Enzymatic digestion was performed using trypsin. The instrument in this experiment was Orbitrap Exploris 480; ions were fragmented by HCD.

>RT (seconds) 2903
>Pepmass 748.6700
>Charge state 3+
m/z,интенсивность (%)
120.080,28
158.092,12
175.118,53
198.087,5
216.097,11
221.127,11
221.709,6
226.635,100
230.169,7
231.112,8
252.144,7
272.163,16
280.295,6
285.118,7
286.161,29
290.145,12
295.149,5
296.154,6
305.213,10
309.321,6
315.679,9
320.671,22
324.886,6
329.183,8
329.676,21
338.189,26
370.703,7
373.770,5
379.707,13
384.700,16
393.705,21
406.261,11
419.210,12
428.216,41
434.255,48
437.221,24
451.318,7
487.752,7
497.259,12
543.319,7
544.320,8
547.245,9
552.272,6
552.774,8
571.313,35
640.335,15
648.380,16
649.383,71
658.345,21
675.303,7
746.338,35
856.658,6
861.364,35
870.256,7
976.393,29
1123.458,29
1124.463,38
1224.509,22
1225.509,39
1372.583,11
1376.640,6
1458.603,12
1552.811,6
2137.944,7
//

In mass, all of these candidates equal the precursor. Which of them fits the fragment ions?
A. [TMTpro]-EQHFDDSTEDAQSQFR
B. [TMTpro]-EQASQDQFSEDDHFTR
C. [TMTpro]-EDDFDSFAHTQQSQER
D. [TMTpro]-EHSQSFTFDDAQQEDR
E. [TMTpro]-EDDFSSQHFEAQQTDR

Answer: D

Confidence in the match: high
Fragment ions: 175.118 is y1+; 290.145 is y2+; 547.245 is y4+; 675.303 is y5+; 746.338 is y6+; 861.364 is y7+; 976.393 is y8+; 1123.458 is y9+; 1224.509 is y10+; 1458.603 is y12+; 434.255 is b1+; 571.313 is b2+; 286.161 is b2++; 658.345 is b3+; 329.676 is b3++; 393.705 is b4++; 437.221 is b5++; 158.092 is y1-NH3+; 640.335 is b3-H2O+; 320.671 is b3-H2O++; 384.700 is b4-H2O++; 428.216 is b5-H2O++; 552.272 is b7-H2O++; 406.261 is a1+; 543.319 is a2+; 198.087 is int(SQ-H2O); 216.097 is int(SQ); 120.080 is immonium F; 305.213 is tag ion; 1124.463 is y9+ isotope